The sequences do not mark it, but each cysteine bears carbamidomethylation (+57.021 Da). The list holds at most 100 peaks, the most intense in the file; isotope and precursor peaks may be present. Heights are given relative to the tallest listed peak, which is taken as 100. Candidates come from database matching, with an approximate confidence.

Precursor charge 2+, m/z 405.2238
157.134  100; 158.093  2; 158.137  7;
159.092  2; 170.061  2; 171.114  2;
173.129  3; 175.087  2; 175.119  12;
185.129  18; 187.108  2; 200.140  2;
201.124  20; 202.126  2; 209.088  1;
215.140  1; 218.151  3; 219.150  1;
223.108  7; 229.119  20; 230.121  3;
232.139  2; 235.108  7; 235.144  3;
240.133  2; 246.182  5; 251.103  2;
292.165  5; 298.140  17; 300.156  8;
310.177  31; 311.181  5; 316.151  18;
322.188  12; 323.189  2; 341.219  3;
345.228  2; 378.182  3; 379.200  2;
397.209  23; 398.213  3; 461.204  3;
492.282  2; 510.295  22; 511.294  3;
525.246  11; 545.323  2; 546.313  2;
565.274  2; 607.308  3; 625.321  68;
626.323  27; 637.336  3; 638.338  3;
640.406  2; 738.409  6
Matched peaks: 310.177 is y2 +YK, 397.209 is y3 +S, 510.295 is y4 +L, 625.321 is y5 +D, 738.409 is y6 +I, 185.129 is b2 +AI, 300.156 is b3 +D, 292.165 is y2-18, 379.200 is y3-18, 492.282 is y4-18, 607.308 is y5-18, 157.134 is a2, 173.129 is LS-28 internal, 201.124 is LS internal, 223.108 is SY-28 internal, 229.119 is ID internal, 251.103 is SY internal, 298.140 is DLS-18 internal, 316.151 is DLS internal, 158.137 is a2 13C, 202.126 is LS internal 13C, 230.121 is ID internal 13C, 311.181 is y2 13C, 398.213 is y3 13C, 511.294 is y4 13C, 626.323 is y5 13C
Top hit: AIDLSYK (98%)
Monoisotopic mass: 808.4331 Da; Precursor mass error: -0.0 ppm; Order not fixed by the main ion series: Y6-K7

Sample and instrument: Experimental condition: organism: Thalassiosira pseudonana; strain: CCMP1335; material: whole cells; treatment: cobalt added (no zinc); time: log phase; medium: EDTA-buffered trace metal seawater medium. The protease used was trypsin. Instrument = Q Exactive.